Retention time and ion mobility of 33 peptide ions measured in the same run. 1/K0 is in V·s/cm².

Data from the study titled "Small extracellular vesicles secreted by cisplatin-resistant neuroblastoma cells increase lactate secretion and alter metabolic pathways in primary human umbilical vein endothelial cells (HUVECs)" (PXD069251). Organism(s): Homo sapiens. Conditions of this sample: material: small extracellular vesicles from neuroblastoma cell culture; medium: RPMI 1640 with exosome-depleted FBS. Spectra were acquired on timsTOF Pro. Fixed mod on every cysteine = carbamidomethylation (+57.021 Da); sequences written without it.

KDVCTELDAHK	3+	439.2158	9.3	0.734
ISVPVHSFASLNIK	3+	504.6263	35.3	0.820
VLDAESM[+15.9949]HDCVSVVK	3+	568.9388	18.8	0.788
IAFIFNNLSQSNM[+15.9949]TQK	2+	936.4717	39.8	1.120
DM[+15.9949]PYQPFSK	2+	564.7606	21.1	0.870
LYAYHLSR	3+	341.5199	16.5	0.719
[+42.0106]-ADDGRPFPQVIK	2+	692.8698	26.6	0.965
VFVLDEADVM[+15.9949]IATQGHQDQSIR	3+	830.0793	37.5	1.032
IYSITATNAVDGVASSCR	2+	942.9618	31.1	1.112
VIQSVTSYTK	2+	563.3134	17.5	0.894
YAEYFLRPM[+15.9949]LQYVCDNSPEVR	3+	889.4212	39.1	0.954
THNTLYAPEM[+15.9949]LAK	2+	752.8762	19.6	1.012
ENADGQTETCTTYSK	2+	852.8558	10.4	1.037
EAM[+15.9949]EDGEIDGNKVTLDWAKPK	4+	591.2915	27.8	0.872
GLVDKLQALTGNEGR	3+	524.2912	34.7	0.782
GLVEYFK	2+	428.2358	29.5	0.774
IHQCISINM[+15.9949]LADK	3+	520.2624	22.7	0.755
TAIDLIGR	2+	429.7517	28.1	0.770
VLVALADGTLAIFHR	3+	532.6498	46.6	0.859
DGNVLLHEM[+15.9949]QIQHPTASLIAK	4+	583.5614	29.9	0.869
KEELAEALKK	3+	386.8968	11.0	0.715
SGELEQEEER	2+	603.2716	11.0	0.878
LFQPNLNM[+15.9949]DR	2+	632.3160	24.4	0.937
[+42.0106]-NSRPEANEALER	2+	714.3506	13.0	0.969
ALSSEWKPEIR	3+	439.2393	23.4	0.769
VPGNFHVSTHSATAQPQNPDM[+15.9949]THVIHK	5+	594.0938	16.3	0.893
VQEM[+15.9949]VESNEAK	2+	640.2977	9.7	0.928
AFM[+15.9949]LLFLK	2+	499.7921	47.8	0.838
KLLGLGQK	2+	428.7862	14.3	0.789
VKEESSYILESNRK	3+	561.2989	12.4	0.844
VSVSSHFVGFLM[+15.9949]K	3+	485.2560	31.9	0.772
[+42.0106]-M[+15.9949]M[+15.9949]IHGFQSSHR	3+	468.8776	12.6	0.740
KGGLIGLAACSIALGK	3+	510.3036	37.7	0.813